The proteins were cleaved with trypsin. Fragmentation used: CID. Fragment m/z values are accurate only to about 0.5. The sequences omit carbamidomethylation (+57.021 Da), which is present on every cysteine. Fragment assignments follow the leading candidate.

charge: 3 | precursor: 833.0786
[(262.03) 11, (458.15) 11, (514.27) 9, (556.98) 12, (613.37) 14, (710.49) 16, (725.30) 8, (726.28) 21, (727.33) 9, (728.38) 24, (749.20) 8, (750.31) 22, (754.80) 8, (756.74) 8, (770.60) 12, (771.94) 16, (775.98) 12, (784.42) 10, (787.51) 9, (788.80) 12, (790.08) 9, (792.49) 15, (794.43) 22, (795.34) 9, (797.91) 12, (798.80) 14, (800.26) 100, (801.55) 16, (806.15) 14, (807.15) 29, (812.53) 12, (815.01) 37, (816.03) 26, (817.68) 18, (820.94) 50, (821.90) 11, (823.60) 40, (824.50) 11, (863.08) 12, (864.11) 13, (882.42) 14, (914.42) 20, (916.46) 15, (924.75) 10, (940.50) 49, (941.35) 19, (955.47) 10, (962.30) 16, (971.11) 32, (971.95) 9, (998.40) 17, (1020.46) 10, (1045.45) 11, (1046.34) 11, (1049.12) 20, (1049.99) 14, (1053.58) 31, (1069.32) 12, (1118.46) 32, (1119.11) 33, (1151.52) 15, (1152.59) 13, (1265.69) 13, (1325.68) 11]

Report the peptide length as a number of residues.
A total of 24 residues.

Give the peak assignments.
y2 262.03
y8 916.46
y9 1045.45
y14 2+ 750.31
y15 2+ 807.15
y16 2+ 864.11
y17 2+ 914.42
y18 2+ 971.11
y19 2+ 1020.46
y20 2+ 1049.12
y22 2+ 1151.52
y23 3+ 800.26
b5 458.15
b10 998.40
b12 2+ 613.37
b22 2+ 1118.46

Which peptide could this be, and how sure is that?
{"VPGFGVITNIINGGIECGHGQDSR": "99%"}

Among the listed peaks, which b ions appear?
b5, b10, b12 and b22.

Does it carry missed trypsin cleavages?
No site was missed.

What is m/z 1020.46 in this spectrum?
What appears at m/z 1020.46 is y19 2+, namely the last 19 residues (VITNIINGGIECGHGQDSR), charge 2+.